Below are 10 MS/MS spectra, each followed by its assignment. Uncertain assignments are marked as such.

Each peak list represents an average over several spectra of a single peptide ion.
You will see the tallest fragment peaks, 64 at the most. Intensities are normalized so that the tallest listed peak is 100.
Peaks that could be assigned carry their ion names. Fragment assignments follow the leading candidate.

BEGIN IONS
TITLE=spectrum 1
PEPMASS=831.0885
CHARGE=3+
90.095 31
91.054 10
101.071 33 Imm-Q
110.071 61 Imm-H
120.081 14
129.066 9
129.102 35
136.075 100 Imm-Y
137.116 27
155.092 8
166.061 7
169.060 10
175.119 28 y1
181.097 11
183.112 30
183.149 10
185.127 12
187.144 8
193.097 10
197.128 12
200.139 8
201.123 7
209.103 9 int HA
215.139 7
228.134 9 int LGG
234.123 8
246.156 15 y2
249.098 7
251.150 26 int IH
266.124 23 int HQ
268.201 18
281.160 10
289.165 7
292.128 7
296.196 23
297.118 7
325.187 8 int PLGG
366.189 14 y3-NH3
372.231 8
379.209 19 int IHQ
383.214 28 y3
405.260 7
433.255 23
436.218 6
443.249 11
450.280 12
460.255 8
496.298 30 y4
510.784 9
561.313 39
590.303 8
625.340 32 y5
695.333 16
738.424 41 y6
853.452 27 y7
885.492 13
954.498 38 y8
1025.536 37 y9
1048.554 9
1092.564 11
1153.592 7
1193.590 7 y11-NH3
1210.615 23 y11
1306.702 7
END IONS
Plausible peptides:
* VMIHQPLGGY[Carbamidomethyl]QGQATDIEIHAR, 0.99
Intensity explained: 53% | Cleavages seen: 10 of 21

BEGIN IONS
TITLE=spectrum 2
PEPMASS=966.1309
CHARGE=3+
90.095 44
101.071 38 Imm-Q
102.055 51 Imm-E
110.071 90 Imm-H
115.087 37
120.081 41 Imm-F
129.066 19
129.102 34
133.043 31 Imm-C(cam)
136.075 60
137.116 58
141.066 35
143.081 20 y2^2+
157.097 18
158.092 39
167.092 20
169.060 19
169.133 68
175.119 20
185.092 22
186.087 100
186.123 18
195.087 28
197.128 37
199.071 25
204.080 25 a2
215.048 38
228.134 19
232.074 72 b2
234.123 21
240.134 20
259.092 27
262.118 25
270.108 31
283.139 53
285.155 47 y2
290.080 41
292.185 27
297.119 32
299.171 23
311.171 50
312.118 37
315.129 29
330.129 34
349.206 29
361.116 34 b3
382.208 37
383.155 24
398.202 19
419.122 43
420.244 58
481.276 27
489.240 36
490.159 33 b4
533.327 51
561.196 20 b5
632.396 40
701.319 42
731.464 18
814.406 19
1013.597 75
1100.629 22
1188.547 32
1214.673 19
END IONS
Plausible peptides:
* AC[Carbamidomethyl]EEAAEGQVVSPVNF[Deamidated]NSPGQVVIAGHK[Deamidated], 0.60

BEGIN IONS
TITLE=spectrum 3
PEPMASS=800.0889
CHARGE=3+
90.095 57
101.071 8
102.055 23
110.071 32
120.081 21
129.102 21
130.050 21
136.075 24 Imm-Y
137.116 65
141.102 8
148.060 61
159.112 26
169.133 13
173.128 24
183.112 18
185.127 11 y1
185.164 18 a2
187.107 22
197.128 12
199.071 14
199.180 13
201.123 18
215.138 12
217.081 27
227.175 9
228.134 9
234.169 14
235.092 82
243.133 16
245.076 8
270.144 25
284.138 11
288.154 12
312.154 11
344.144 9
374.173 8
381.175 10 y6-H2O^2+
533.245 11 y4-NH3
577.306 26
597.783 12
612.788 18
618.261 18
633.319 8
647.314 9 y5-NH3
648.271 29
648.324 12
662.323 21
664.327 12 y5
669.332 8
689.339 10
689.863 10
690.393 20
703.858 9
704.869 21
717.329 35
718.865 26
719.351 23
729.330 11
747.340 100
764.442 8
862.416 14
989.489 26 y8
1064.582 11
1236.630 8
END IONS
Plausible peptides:
* LVKPWVGGYTGK[Label:13C(6)15N(2)]DPLDNTYTR[Label:13C(6)15N(4)], 0.60

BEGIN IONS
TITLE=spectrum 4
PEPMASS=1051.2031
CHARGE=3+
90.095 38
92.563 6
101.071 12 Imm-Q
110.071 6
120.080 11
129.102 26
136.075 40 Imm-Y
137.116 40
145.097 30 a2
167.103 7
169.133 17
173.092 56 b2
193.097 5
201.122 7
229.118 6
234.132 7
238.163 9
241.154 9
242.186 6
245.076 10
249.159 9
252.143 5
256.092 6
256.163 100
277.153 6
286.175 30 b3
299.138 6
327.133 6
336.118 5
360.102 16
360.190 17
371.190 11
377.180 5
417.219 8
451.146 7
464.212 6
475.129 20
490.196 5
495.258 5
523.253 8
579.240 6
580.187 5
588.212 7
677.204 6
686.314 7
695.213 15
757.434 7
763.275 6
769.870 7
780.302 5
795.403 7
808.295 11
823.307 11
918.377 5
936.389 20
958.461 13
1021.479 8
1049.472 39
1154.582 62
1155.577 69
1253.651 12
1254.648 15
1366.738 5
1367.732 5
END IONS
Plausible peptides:
* TALYTK[Oxidation]AEQQLDKDSAIVPVYYYVNAR[Oxidation], 0.60

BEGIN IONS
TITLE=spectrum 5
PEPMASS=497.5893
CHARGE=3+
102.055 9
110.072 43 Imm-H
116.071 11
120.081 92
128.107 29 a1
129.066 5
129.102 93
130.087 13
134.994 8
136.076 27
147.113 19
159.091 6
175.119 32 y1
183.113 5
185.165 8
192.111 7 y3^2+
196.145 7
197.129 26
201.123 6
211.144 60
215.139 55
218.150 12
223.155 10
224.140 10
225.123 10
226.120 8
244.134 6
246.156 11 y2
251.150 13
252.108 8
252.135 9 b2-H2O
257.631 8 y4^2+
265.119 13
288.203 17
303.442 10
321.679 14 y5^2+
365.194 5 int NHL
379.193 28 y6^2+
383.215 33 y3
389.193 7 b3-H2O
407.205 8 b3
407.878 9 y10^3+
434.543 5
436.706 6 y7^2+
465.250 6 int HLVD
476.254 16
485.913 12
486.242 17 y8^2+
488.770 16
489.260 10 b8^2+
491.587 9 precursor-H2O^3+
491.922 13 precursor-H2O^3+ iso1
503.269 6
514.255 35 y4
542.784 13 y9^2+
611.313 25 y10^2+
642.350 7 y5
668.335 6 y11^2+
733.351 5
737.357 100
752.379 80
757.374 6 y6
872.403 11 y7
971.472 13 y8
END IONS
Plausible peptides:
* [Acetyl]-LNHLVDDKMHAR, 0.99
Intensity explained: 34% | Cleavages seen: 11 of 11

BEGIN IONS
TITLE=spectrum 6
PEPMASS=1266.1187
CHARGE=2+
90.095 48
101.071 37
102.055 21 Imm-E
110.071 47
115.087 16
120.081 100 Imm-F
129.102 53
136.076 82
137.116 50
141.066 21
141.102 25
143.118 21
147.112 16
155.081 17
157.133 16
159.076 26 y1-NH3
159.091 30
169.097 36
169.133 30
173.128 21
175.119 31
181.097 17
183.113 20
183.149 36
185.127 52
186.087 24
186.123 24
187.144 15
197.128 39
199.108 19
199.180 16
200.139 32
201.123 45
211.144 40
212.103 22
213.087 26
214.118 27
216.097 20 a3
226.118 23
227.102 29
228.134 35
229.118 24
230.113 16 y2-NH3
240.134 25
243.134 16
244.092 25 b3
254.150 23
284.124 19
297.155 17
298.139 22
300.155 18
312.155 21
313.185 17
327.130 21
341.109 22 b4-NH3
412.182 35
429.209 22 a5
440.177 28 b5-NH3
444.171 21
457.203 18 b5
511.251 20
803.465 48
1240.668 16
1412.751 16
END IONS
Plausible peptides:
* GN[Deamidated]ANVVFFDGITAGEK[Deamidated]DFSTLVAR[Deamidated], 0.55

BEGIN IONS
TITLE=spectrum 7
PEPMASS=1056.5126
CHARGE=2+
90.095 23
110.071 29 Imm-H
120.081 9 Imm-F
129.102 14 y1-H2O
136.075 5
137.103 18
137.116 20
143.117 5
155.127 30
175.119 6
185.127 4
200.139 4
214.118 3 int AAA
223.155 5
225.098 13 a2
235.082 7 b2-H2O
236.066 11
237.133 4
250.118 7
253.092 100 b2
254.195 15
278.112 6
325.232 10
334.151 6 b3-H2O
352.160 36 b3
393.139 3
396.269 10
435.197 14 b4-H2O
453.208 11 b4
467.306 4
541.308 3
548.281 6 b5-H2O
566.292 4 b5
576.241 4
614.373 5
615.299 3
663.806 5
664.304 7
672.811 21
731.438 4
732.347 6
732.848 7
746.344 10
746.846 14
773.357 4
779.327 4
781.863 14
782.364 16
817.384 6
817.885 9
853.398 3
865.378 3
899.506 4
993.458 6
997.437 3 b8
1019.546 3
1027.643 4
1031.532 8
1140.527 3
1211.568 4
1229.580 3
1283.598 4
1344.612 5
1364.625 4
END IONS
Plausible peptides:
* DHVTLGE[Carbamidomethyl]M[Carbamidomethyl]HSGLDFAAAVK, 0.35
* DHVTLGEM[Carbamidomethyl]H[Carbamidomethyl]SGLDFAAAVK, 0.25
* DHVTLGEMH[Carbamidomethyl]SGLD[Carbamidomethyl]FAAAVK, 0.20
* DHVTLGEM[Carbamidomethyl]HSGLD[Carbamidomethyl]FAAAVK, 0.05
Too few site-determining ions to place the modification firmly.

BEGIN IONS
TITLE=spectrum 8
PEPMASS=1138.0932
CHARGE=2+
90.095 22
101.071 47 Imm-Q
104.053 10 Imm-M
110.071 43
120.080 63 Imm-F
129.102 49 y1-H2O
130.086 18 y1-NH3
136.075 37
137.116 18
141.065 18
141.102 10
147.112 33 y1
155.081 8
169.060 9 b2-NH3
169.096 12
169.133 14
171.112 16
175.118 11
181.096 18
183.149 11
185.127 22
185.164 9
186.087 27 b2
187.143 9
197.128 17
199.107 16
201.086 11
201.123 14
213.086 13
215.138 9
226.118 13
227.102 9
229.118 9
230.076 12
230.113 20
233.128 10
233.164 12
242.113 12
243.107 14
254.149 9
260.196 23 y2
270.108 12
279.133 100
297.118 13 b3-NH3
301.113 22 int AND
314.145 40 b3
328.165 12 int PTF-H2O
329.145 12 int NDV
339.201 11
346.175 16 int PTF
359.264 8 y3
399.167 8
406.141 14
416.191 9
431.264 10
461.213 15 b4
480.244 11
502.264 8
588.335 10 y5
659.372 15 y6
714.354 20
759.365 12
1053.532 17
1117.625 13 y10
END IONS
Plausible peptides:
* ANQFLGM[Carbamidomethyl]EPLPTFIANDVIK, 0.85
Intensity explained: 39% | Cleavages seen: 9 of 19

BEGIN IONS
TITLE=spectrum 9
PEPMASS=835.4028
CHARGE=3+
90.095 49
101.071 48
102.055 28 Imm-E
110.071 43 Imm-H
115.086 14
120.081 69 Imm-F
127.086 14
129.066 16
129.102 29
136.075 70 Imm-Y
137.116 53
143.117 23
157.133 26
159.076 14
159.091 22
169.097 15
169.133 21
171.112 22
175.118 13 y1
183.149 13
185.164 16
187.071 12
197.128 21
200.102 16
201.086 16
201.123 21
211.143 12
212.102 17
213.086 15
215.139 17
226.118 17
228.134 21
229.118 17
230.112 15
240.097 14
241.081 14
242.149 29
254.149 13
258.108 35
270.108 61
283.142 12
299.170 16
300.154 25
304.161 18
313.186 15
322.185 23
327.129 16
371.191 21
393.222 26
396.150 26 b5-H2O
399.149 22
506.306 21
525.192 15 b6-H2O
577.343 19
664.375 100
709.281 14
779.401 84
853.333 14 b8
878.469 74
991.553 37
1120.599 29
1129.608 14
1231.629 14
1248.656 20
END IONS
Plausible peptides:
* SGPGDEFYLQ[Deamidated]AVQ[Deamidated]ELVDSALAHR, 0.50

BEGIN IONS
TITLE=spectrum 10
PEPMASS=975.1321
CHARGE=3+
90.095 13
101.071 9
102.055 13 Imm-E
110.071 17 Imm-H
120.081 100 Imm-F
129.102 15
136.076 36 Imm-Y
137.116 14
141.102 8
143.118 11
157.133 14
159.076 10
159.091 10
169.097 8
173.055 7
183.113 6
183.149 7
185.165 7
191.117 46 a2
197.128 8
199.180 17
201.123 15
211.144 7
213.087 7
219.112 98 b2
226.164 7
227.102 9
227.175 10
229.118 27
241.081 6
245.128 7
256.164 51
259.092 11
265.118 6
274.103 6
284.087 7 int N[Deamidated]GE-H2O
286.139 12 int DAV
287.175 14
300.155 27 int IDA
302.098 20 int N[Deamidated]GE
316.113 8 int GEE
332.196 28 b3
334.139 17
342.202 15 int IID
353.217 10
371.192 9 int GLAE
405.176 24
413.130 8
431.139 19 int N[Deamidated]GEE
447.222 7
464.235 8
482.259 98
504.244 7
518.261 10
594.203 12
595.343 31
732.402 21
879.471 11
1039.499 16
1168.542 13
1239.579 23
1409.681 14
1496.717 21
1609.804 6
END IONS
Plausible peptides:
* FAIIDAVN[Deamidated]GEEYLSGLAEC[Carbamidomethyl]F[Deamidated]HLPEAR, 0.35
* FAIIDAVNGEEYLSGLAEC[Carbamidomethyl]F[Deamidated]HLPEAR[Deamidated], 0.25
Too few site-determining ions to place the modification firmly.

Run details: Organism(s): Escherichia coli. Precursor fragmentation: HCD.